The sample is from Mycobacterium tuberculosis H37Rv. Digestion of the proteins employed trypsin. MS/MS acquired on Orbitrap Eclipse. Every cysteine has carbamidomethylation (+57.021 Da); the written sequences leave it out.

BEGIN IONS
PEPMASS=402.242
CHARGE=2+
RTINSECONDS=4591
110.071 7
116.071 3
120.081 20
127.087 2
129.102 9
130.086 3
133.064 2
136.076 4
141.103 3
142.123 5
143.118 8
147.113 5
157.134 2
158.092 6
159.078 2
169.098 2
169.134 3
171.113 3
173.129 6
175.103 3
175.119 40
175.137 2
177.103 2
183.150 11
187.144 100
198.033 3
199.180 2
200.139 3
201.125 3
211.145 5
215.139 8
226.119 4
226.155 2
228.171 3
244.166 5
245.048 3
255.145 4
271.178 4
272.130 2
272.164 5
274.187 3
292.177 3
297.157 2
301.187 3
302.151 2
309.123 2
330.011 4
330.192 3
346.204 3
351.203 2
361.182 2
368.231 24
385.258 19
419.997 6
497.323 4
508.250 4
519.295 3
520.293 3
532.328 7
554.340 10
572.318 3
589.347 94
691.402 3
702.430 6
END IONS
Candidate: TLGFPIR
Probability correct: 99%
Modifications: none | Intensity explained: 70% | Protein match: Conserved protein (Rv1100, O53448) | Residues: 90-96 | Protein's organism: Mycobacterium tuberculosis
Ions assigned:
ion	m/z
y1+ +R	175.119
y3+ +PI	385.258
y4+ +F	532.328
y5+ +G	589.347
y6+ +L	702.430
b2+ +TL	215.139
b3+ +G	272.164
y1-NH3+	158.092
y2-NH3+	271.178
y3-NH3+	368.231
y5-NH3+	572.318
a2+	187.144
a3+	244.166
internal-LG-CO	143.118
internal-LG	171.113
internal-PI-CO	183.150
internal-PI	211.145
internal-GFP	302.151
F immonium	120.081